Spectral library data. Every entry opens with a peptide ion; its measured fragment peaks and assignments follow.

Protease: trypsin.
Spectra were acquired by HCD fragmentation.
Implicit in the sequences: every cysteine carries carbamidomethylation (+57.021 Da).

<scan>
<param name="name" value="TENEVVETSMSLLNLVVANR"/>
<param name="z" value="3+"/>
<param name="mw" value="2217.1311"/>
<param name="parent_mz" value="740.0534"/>
<mzs>175.119 183.112 191.085 200.139 201.123 203.102 226.082 228.134 229.117 231.097 244.092 272.135 288.101 289.162 299.061 327.203 341.219 343.162 344.144 345.143 359.028 360.198 373.135 389.147 415.036 442.235 456.173 457.158 459.266 474.182 528.233 545.259 555.244 556.231 558.335 573.252 654.312 655.301 671.418 672.322 763.478 764.477 768.445 785.462 796.435 801.365 881.521 884.404 885.387 898.548 902.416 909.512 953.421 971.432 989.460 1011.614 1012.630 1020.609 1021.613 1081.631 1098.663 1189.496 1229.707 1230.729</mzs>
<intensities>15 3 3 6 24 15 3 15 17 24 17 6 8 12 16 5 6 21 13 14 10 29 5 3 3 7 5 3 72 25 6 6 7 8 96 26 6 6 34 18 4 5 13 100 9 8 10 3 5 52 7 5 7 9 6 11 8 8 13 6 19 10 5 3</intensities>
<ion>"y1+" "SL-H2O internal" "" "LN-CO internal" "SL internal" "a2+" "EN-H2O internal" "LN internal" "EV internal" "b2+" "EN internal" "y2-NH3+" "" "y2+" "" "NLV internal" "LLN internal" "NEV internal" "" "b3+" "" "y3+" "ENE internal" "" "" "y4-NH3+" "b4-H2O+" "b4-NH3+" "y4+" "b4+" "" "a5+" "b5-H2O+" "b5-NH3+" "y5+" "b5+" "b6-H2O+" "b6-NH3+" "y6+" "b6+" "" "" "y7-NH3+" "y7+" "" "b7+" "y8-NH3+" "b8-H2O+" "b8-NH3+" "y8+" "b8+" "" "" "b9-H2O+" "" "" "" "" "" "y10-NH3+" "y10+" "b11-H2O+" "y11+" ""</ion>
</scan>
Conf.: secure, 99%

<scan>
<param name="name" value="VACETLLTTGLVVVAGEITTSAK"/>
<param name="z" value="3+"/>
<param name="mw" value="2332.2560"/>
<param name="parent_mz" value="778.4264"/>
<mzs>143.118 147.112 171.112 171.149 199.144 201.124 215.139 218.149 232.074 258.106 270.181 272.160 290.080 305.181 331.143 357.175 361.117 373.119 383.191 391.128 406.229 460.186 477.242 495.254 507.276 514.756 523.763 543.223 580.304 585.362 620.361 629.840 656.306 674.318 688.338 749.405 769.400 771.478 787.402 806.424 840.400 842.508 858.410 859.436 863.458 870.443 877.461 888.449 890.454 953.479 971.493 976.529 989.492 1010.498 1028.506 1042.620 1046.513 1075.600 1141.593 1159.604 1174.680 1222.645 1241.651 1258.668</mzs>
<intensities>6 4 9 13 8 2 3 4 2 3 5 4 4 12 5 3 4 4 4 2 17 4 6 2 17 23 5 4 10 4 16 8 7 11 4 9 4 5 13 100 4 4 2 4 5 5 69 4 5 3 7 51 4 9 22 5 15 37 8 17 8 2 4 8</intensities>
<ion>"a2+" "y1+" "b2+" "VV-CO internal" "VV internal" "y2-NH3+" "TL internal" "y2+" "AC internal" "AGE internal" "GLV internal" "TGL internal" "CE internal" "y3+" "b3+" "VAGE internal" "ACE internal" "CET-H2O internal" "" "CET internal" "y4+" "b4+" "" "" "y5+" "" "" "b5-H2O+" "" "" "y6+" "" "b6-H2O+" "b6+" "" "y7+" "" "" "b7+" "y8+" "" "" "" "" "" "b8-H2O+" "y9+" "b8+" "" "" "b9-H2O+" "y10+" "b9+" "" "b10-H2O+" "" "b10+" "y11+" "b11-H2O+" "b11+" "" "" "" "b12+"</ion>
</scan>
Conf.: secure, 99%